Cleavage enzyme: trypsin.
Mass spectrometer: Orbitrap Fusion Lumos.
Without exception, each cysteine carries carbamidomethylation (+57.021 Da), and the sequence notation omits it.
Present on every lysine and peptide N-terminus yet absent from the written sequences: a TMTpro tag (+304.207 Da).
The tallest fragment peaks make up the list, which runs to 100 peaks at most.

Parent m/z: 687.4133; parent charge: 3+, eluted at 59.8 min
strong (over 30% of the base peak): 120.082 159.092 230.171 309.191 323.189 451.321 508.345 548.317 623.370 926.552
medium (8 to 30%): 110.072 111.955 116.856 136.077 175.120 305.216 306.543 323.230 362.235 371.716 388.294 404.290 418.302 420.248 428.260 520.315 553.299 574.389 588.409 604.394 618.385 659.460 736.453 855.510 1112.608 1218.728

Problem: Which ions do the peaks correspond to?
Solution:
y1	451.321
y2	508.345
y3	623.370
y4	736.453
b1	362.235
b2	548.317
b5	855.510
b6	926.552
b7	1112.608
a2	520.315
imm(W)	159.092
tag ion	305.216

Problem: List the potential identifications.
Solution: {"GWPPLAWLVIDGK": "99%"}

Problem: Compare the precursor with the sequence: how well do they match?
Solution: The m/z calculates to 687.4111, so the error is +3.2 ppm.

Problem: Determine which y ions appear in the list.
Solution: y1, y2, y3 and y4.